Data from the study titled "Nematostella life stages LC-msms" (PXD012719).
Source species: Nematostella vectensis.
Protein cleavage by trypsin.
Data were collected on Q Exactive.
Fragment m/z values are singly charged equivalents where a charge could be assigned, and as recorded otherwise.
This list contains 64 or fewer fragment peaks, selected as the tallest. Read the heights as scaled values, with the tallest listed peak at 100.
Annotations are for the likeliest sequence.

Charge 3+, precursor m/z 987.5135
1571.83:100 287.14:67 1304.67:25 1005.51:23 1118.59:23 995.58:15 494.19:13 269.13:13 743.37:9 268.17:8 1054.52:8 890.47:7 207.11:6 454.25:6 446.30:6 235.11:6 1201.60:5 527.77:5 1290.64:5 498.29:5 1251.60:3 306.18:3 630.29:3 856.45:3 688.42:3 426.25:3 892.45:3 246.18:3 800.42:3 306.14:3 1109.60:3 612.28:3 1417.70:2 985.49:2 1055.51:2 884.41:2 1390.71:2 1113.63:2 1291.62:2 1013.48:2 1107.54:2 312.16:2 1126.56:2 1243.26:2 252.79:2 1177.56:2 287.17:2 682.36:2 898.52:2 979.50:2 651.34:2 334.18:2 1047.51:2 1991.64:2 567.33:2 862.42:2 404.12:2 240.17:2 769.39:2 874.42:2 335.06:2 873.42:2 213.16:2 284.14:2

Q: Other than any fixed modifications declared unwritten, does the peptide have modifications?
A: Yes, it carries carbamidomethylation on C3.

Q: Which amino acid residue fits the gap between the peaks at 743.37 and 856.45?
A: Gap: 113.08 | Match: leucine or isoleucine (L/I) | Residue mass: 113.08

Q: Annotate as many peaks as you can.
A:
207.11 internal SF-CO
213.16 internal IV
235.11 internal SF
246.18 y2
268.17 internal AVP
306.14 internal SFA
404.12 internal C(cam)GAD
446.30 y4
454.25 internal PGLW
612.28 b6-H2O
630.29 b6
688.42 y6
743.37 b7
856.45 b8
890.47 y8
979.50 y18-H2O++
985.49 b9
1005.51 y9
1054.52 b10-H2O
1109.60 y20++
1118.59 y10
1201.60 b11-H2O
1290.64 b12
1304.67 y11
1571.83 y14

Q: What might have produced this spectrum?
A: LLC(cam)GADLLESFAVPGLWLDSDIESIVK [99%]

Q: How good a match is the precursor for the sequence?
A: That is an error of -2.2 ppm, since the calculated m/z is 987.5157.

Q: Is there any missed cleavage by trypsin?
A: No missed cleavages.

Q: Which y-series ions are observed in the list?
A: y2, y4, y6, y8, y9, y10, y11, y14 and y20.